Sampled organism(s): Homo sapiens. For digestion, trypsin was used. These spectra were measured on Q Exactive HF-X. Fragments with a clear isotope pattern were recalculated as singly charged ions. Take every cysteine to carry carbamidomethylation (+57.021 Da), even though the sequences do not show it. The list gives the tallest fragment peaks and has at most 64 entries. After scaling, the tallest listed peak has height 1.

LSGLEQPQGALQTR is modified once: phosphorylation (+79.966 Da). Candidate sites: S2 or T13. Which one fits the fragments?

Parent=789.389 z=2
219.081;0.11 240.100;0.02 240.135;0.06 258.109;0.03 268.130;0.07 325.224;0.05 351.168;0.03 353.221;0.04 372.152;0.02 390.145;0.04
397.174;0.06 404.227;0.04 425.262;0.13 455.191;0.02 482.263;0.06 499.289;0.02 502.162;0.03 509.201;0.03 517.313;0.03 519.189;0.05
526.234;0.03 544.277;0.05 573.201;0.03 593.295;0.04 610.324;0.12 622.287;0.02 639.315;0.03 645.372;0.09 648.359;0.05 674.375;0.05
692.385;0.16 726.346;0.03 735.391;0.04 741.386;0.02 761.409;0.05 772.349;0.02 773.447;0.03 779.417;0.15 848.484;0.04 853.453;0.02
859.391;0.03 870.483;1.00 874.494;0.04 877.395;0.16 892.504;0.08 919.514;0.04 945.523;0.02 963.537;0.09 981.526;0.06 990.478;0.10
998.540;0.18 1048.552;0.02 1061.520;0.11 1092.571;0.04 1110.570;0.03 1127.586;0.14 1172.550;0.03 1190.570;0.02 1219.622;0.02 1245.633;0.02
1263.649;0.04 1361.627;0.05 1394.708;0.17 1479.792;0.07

Compatible with y8 at 870.483, y9 at 998.540 and y10 at 1127.586: S2. Not compatible: T13. S2 carries the modification: LS(+79.97)GLEQPQGALQTR.

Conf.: confident
Peak identities: {"240.100": "internal EQ-H2O", "240.135": "b3-H3PO4", "258.109": "internal EQ", "353.221": "b4-H3PO4", "404.227": "y3", "482.263": "b5-H3PO4", "517.313": "y4", "610.324": "b6-H3PO4", "645.372": "y6", "853.453": "y8-NH3", "870.483": "y8", "998.540": "y9", "1127.586": "y10"}